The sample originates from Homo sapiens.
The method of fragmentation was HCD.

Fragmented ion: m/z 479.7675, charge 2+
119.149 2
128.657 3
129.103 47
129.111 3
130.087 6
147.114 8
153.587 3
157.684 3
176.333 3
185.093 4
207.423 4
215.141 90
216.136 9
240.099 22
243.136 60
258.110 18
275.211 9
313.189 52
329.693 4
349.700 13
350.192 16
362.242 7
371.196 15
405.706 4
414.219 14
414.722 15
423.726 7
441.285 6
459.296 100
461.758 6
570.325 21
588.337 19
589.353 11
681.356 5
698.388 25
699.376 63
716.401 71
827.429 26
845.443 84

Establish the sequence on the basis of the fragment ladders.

Precursor (2+) at m/z 479.7675: neutral mass 957.520 Da.

y ions, from the C-terminus, starting at water plus a proton (19.018):
y1 147.114: +128.096 = K
y2 275.211: +128.097 = K
y3 362.242: +87.031 = S
y4 459.296: +97.054 = P
y5 588.337: +129.041 = E
y6 716.401: +128.064 = Q
y7 845.443: +129.042 = E
MH+ - last y ion: 113.08 = L/I

From a start of one proton (1.007), the b ions read from the N-terminal end:
b2 243.136: +242.129 = a gap, perhaps E + L/I, or K + N
b3 371.196: +128.060 = Q

Match: IEQEPSKK, calculated mass 957.513 Da. Note that the steps do not separate L from I.

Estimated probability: 99%
Matched peaks:
147.114: y1
275.211: y2
362.242: y3
459.296: y4
588.337: y5
716.401: y6
845.443: y7
243.136: b2
371.196: b3
129.103: y1-H2O
130.087: y1-NH3
441.285: y4-H2O
570.325: y5-H2O
698.388: y6-H2O
699.376: y6-NH3
349.700: y6-H2O^2
350.192: y6-NH3^2
827.429: y7-H2O
414.219: y7-H2O^2
215.141: a2
185.093: int PS
216.136: int SK
240.099: int EQ-H2O
258.110: int EQ
313.189: int PSK
414.722: y7-H2O^2 iso1